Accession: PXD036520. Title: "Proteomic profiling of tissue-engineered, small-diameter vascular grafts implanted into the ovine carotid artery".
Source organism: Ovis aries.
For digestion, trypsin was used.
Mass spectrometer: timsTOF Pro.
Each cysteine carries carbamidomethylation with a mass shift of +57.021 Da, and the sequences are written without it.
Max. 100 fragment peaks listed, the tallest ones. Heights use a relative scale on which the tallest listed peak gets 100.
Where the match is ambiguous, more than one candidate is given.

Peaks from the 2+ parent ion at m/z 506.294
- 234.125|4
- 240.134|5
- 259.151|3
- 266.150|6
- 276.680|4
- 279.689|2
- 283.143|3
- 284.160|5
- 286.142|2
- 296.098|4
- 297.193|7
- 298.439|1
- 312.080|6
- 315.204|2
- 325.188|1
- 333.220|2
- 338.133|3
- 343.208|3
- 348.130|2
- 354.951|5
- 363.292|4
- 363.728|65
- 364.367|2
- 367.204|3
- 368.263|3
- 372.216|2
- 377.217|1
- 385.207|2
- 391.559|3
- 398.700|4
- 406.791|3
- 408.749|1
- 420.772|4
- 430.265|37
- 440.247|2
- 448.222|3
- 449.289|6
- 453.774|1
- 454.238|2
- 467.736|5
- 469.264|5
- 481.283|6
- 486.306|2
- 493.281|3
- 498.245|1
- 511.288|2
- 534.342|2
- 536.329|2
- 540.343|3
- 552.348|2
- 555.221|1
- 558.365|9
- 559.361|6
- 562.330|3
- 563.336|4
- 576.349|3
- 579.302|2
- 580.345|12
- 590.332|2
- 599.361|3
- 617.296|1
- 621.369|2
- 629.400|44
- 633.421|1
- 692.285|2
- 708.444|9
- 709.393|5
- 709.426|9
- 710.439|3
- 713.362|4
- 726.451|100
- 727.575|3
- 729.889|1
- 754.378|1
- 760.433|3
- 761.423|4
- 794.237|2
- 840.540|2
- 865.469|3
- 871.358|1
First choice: DGLPAKPSVK [very high]
Modifications: none; Molecular formula: C45H78N12O14; Matched intensity: 64%; Bond coverage: 6 of 9; Precursor neutral mass: 1010.573 Da; Order taken from the database: D1-L3, S8-V9
Annotated peaks: 266.150 [int(PSV-H2O)], 279.689 [y(5)²⁺], 284.160 [int(PSV)], 286.142 [b(3)], 297.193 [int(PAK)], 315.204 [y(6)²⁺], 333.220 [y(3)], 363.728 [y(7)²⁺], 430.265 [y(4)], 454.238 [b(5)], 540.343 [y(5)-H2O], 558.365 [y(5)], 580.345 [int(PAKPSV)], 629.400 [y(6)], 708.444 [y(7)-H2O], 709.426 [y(7)-NH3], 726.451 [y(7)], 865.469 [b(9)]